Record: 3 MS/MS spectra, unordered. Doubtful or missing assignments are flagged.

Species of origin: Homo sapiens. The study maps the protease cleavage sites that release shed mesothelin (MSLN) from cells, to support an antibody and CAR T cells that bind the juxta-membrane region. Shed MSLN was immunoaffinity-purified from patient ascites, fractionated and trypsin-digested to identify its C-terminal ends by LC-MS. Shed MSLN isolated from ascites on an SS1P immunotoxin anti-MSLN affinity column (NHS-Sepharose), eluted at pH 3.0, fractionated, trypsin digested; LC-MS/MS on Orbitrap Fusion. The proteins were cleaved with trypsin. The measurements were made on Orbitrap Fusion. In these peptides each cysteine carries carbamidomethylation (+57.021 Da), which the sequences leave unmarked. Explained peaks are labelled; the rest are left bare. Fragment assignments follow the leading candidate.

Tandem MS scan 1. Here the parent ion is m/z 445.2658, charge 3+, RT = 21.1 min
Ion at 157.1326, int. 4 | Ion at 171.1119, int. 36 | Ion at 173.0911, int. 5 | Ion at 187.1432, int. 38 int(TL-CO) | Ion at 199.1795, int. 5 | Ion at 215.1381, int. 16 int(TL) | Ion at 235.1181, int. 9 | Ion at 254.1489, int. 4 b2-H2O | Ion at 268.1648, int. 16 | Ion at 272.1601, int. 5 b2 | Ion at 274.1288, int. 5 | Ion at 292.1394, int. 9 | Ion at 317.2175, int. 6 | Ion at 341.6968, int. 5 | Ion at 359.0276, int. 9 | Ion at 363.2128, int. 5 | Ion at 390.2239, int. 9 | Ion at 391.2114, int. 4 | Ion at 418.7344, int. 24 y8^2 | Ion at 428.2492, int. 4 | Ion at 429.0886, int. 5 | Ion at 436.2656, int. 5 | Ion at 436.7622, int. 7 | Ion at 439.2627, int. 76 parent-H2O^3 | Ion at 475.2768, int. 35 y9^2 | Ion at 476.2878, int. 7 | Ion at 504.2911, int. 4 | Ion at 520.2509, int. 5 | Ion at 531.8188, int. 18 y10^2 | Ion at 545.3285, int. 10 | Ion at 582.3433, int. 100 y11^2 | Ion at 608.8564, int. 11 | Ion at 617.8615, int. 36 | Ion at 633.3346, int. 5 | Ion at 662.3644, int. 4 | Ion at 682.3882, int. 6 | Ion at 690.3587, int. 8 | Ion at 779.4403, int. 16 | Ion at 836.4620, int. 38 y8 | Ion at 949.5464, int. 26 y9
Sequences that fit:
1) K(ac)TLIAAYSGVLR	doubtful
2) (ac)-KTLIAAYSGVLR	doubtful
The doubt is over which residue is modified.

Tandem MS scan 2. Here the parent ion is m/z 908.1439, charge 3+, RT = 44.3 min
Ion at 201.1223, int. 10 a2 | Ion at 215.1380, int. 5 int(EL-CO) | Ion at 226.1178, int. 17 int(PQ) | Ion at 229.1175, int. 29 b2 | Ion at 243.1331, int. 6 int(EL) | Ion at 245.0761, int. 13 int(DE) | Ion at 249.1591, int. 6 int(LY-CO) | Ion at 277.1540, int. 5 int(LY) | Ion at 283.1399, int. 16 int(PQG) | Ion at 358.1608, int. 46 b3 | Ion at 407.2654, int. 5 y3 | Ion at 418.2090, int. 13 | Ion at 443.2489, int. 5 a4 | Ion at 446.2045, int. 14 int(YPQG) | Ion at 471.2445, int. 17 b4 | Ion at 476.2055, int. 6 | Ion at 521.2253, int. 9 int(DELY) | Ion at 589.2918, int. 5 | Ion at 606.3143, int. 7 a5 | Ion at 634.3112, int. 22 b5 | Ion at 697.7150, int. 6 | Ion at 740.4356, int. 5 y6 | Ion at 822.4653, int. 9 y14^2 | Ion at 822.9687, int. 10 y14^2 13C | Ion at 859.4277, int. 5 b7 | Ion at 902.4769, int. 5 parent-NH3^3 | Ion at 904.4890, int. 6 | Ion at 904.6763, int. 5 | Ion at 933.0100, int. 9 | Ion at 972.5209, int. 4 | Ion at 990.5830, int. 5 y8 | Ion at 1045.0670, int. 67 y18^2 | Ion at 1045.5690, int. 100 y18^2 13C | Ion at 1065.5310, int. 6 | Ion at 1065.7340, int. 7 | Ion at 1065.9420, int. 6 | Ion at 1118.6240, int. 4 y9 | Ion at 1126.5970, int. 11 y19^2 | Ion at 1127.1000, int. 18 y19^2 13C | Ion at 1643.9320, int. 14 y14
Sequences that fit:
1) LDELYPQGYPESVIQHLGYLFLK	fairly confident
PTMs: none
Precursor mass error: +1.6 ppm
Matched intensity: 87%
Order not shown by the fragments: L1-D2, P6-Q7, G8-Y9, P10-I14, H16-L17, G18-L20, F21-K23

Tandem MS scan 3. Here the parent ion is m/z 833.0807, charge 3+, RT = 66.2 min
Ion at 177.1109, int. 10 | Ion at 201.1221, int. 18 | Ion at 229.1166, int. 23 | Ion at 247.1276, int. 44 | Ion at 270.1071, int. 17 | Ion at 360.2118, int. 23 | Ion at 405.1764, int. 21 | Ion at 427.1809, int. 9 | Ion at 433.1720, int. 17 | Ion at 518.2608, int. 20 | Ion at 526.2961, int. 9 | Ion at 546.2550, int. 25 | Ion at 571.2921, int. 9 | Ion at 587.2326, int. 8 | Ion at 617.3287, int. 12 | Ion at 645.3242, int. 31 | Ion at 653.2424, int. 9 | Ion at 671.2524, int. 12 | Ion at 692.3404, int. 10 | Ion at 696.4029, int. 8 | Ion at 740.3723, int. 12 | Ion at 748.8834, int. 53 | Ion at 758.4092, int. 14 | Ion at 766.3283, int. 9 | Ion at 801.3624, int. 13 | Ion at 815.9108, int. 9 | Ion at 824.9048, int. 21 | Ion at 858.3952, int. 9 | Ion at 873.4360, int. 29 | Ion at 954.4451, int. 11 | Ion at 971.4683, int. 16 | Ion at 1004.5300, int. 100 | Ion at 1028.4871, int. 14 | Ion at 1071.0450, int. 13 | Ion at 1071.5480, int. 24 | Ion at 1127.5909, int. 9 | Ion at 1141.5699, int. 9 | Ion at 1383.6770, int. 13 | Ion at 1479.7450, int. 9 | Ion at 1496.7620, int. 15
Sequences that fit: no reliable match